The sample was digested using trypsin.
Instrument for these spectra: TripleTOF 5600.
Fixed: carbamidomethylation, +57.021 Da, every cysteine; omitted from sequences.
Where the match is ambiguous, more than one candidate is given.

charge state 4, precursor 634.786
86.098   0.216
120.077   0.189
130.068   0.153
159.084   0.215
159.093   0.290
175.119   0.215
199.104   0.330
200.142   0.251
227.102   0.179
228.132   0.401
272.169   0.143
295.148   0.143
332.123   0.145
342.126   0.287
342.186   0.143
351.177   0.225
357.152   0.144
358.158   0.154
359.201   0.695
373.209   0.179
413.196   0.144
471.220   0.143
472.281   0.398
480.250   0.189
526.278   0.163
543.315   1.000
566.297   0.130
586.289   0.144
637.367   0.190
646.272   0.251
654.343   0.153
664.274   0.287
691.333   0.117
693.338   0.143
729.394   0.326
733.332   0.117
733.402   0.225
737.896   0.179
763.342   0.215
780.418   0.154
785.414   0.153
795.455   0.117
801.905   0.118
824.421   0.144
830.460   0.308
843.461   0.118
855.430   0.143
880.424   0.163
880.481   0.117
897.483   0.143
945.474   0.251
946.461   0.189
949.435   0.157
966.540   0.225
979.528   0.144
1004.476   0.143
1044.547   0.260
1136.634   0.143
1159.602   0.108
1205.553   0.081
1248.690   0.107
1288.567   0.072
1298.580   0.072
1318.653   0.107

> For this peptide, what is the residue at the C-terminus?
R, that is, arginine.

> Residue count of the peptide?
The peptide is 22 residues long.

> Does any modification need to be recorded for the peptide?
Negative.

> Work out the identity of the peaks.
175.119 y_1, 272.169 y_2, 359.201 y_3, 472.281 y_4, 543.315 y_5, 729.394 y_6, 830.460 y_7, 945.474 y_8, 1044.547 y_9, 693.338 y_12(2+), 664.274 b_6, 763.342 b_7, 949.435 b_8, 228.132 y_4-17(2+), 646.272 b_6-18, 227.102 internal-PE, 342.126 internal-DPE, 86.098 imm L/I, 159.093 imm W

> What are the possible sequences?
1) GAFCDLVWSDPEDVDTWAISPR (prob. 99%)

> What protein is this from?
Serine/threonine-protein phosphatase 6 catalytic subunit (PPP6C, O00743), residues 189 to 210.